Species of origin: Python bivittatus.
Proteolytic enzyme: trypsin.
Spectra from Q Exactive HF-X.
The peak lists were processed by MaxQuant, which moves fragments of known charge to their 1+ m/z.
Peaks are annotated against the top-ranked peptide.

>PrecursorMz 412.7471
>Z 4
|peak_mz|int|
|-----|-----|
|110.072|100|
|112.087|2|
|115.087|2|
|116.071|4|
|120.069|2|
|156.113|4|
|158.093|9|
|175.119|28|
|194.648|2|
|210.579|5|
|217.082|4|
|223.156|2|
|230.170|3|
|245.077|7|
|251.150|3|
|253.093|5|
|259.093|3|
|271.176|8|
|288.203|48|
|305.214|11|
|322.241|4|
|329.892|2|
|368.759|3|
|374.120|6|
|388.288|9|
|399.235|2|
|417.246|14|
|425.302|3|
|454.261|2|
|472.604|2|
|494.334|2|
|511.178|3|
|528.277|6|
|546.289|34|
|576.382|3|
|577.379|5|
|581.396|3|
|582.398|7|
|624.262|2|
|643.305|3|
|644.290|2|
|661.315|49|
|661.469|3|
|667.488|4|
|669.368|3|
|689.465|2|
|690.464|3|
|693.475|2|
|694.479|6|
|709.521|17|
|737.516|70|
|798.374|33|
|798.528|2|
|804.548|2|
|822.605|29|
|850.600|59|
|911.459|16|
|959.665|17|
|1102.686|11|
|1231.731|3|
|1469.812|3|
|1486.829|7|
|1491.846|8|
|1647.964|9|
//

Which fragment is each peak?
y_1: 175.12
y_2: 288.20
y_3: 417.25
y_4: 546.29
y_5: 661.32
y_6: 798.37
y_7: 911.46
b_1: 737.52
b_2: 850.60
b_3++: 494.33
b_3+++: 329.89
b_4: 1102.69
b_5: 1231.73
b_6+++: 454.26
y_1-NH3: 158.09
y_2-NH3: 271.18
y_3-H2O: 399.24
y_4-H2O: 528.28
y_5-H2O: 643.31
y_5-NH3: 644.29
a_1: 709.52
a_2: 822.61
a_3: 959.67
precursor: 1647.96
int(DE-CO): 217.08
int(LH-CO): 223.16
int(DE): 245.08
int(LH): 251.15
int(HD): 253.09
int(EE): 259.09
int(DEE): 374.12
int(HDEE): 511.18
immonium H: 110.07
immonium R-NH3: 112.09
whole tag: 305.21

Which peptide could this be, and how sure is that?
[+304.2071]-K[+304.2071]LHDEEIR, probability 90% / [+304.2071]-K[+304.2071]IHDEELR, probability 10%
The sequence fits with Ile and with Leu.

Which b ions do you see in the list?
b1, b2, b3, b4, b5 and b6.